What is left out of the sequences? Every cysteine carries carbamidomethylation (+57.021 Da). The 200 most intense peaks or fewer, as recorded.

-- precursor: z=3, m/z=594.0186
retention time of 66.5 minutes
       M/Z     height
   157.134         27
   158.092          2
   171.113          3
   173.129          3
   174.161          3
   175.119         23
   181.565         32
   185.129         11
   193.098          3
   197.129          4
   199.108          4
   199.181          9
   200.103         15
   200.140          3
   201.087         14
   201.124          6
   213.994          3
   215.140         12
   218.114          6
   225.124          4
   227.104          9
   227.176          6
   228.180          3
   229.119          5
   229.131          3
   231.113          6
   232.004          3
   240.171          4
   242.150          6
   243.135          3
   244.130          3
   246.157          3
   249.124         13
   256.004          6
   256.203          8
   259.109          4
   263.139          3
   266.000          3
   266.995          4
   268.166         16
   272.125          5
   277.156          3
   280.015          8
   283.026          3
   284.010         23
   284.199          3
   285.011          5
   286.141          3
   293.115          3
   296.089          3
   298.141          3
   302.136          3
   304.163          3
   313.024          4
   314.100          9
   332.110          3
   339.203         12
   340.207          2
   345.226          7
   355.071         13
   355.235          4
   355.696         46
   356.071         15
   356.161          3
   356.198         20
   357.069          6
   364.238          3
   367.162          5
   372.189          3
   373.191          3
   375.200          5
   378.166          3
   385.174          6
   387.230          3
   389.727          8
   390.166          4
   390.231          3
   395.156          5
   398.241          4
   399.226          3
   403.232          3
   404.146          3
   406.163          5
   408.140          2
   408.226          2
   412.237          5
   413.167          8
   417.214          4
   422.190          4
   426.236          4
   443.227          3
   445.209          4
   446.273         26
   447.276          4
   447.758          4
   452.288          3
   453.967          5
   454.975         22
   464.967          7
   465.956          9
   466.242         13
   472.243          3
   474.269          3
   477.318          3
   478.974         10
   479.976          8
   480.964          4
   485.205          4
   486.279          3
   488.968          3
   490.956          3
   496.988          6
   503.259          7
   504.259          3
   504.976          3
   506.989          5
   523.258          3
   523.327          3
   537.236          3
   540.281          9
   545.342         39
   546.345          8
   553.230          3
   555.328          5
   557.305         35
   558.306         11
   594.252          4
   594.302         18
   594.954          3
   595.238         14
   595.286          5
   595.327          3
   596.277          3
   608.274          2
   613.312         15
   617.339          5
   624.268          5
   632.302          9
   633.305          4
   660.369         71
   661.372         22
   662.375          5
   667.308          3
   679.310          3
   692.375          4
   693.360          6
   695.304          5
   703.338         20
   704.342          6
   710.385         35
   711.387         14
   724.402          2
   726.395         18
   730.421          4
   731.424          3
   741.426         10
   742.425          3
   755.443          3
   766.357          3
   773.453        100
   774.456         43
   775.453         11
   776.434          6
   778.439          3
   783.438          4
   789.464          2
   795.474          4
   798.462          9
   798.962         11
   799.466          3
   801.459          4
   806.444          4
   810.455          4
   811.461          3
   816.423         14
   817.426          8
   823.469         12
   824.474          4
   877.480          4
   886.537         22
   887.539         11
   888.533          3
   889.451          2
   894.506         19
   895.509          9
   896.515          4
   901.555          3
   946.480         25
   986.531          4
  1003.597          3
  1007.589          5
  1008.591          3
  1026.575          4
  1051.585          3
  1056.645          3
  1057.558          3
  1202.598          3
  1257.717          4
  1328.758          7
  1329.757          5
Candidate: ALPK[Acetyl]ASNK[Acetyl]IIDVTVAR
Confidence: 0.85
Theoretical neutral mass: 1779.0254 Da | Intensity explained: 40% | Cleavages seen: 12 of 15 | Taxon: Saccharomyces cerevisiae | Measured neutral mass: 1779.034 Da | Residues whose order the peaks leave open: A1-L2, P3-K4, S6-N7
Ions assigned: 157.134 -> a2+, 158.092 -> y1-NH3+, 175.119 -> y1+, 185.129 -> b2+, 229.131 -> y2-NH3+, 246.157 -> y2+, 339.203 -> int. PK[Acetyl]A, 340.207 -> int. PK[Acetyl]A iso1, 345.226 -> y3+, 372.189 -> int. SNK[Acetyl], 387.230 -> y7++, 398.241 -> int. NK[Acetyl]I, 426.236 -> int. PK[Acetyl]AS, 443.227 -> int. K[Acetyl]ASN, 446.273 -> y4+, 447.276 -> y4+ iso1, 447.758 -> b8++, 452.288 -> b4+, 523.327 -> b5+, 540.281 -> int. PK[Acetyl]ASN, 545.342 -> y5+, 546.345 -> y5+ iso1, 660.369 -> y6+, 661.372 -> y6+ iso1, 662.375 -> y6+ iso2, 710.385 -> int. PK[Acetyl]ASNK[Acetyl], 711.387 -> int. PK[Acetyl]ASNK[Acetyl] iso1, 724.402 -> b7+, 741.426 -> y13-NH3++, 755.443 -> y7-H2O+, 773.453 -> y7+, 774.456 -> y7+ iso1, 775.453 -> y7+ iso2, 789.464 -> y14-H2O++, 798.462 -> y14++, 798.962 -> y14++ iso1, 799.466 -> y14++ iso2, 877.480 -> b8-NH3+, 886.537 -> y8+, 887.539 -> y8+ iso1, 894.506 -> b8+, 895.509 -> b8+ iso1, 896.515 -> b8+ iso2, 1007.589 -> b9+, 1008.591 -> b9+ iso1, 1056.645 -> y9+, 1257.717 -> y11+, 1328.758 -> y12+, 1329.757 -> y12+ iso1

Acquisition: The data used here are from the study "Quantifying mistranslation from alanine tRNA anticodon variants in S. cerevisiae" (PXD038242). The material is from Saccharomyces cerevisiae. The digest was prepared with trypsin. Fragmentation by HCD; spectra measured on Orbitrap Eclipse.